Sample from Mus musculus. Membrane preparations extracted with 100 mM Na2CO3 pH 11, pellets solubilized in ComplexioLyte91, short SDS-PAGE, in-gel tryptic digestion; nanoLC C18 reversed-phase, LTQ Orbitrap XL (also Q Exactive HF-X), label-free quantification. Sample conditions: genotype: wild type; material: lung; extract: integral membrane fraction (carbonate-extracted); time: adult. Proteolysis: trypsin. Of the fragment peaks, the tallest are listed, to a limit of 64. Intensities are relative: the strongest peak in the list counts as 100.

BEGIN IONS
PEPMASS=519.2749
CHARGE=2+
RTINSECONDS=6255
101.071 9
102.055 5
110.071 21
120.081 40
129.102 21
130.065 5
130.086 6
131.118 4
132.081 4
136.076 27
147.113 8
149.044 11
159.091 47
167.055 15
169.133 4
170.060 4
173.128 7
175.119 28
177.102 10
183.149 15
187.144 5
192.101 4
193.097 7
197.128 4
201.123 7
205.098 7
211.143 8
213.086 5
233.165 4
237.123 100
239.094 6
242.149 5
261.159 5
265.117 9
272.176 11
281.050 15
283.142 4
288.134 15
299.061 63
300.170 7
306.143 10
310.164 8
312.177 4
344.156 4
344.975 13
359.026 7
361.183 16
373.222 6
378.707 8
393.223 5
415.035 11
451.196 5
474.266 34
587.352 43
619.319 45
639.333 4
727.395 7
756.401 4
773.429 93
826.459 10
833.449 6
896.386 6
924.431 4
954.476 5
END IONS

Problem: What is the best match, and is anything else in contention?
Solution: TYWLLGER
How sure: 0.99

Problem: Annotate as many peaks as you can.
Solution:
m/z 237.123: a2
m/z 773.429: y6
m/z 159.091: Imm-W
m/z 587.352: y5
m/z 474.266: y4
m/z 175.119: y1
m/z 136.076: Imm-Y
m/z 361.183: y3
m/z 272.176: internal WL-CO
m/z 265.117: b2
m/z 378.707: y6-NH3++
m/z 300.170: internal WL
m/z 451.196: b3
m/z 102.055: Imm-E
m/z 756.401: y6-NH3
m/z 344.156: y3-NH3

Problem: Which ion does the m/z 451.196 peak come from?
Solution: The ion observed at m/z 451.196 is b3. It represents the first 3 residues (TYW), charge 1+.